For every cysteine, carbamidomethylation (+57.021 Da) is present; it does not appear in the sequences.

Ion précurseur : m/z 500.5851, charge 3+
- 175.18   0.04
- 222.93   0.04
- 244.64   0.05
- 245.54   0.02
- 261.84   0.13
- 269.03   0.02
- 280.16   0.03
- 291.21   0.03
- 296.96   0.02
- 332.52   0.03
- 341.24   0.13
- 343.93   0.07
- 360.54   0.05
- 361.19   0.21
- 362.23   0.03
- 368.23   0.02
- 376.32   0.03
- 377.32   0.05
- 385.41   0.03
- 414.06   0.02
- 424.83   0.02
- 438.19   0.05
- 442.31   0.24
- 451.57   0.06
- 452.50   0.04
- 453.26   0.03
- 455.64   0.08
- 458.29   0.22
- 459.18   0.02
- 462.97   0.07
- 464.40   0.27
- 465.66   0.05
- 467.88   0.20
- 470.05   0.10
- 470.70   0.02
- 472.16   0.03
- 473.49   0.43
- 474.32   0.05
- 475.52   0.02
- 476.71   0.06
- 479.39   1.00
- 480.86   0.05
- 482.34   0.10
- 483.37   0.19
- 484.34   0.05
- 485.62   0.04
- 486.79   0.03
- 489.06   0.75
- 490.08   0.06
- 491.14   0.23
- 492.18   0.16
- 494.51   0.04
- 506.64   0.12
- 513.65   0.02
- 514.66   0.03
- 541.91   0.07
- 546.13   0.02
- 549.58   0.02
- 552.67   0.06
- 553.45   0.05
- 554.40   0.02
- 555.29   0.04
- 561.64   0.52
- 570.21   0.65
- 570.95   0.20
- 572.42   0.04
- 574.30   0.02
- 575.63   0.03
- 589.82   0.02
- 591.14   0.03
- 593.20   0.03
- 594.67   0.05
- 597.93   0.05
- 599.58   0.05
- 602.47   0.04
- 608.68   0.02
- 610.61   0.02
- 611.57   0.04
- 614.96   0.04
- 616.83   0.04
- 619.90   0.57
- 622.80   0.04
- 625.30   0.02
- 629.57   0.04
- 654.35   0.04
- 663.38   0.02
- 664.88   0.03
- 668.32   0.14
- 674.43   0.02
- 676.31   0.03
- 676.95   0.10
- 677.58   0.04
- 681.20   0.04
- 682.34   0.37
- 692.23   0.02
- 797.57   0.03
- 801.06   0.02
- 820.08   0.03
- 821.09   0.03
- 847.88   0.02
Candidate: M(+15.99)NVQQSDQLHKR
Certainty: confident, 99%
PTMs: oxidation on M1 | Elemental formula: C60H102N22O21S | Calculated mass: 1498.7311 Da | Mass error: +1.6 ppm | Bonds covered: 6 of 11 | Taxon: Trichococcus patagoniensis | Precursor neutral mass: 1498.733 Da | Stretches of unproven order: S6-D7, Q8-R12
Fragment matches: {"261.84": "b2", "341.24": "y5^2", "361.19": "b3", "362.23": "b3 isotope", "442.31": "y7^2", "489.06": "b4", "490.08": "b4 isotope", "506.64": "y8^2", "570.21": "y9^2", "619.90": "y10^2", "676.95": "y11^2", "681.20": "y5"}

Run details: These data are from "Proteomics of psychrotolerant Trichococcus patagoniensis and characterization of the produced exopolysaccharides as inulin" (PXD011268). The sample was prepared from Trichococcus patagoniensis. Conditions of this sample: strain: DSM 18806T; material: cells; treatment: growth at 30 °C; extract: French press lysate, in-gel tryptic digest; fraction: gel slice a. Proteins were proteolysed with trypsin. Acquisition: CID on LTQ Orbitrap. Fragment m/z values are accurate only to about 0.5.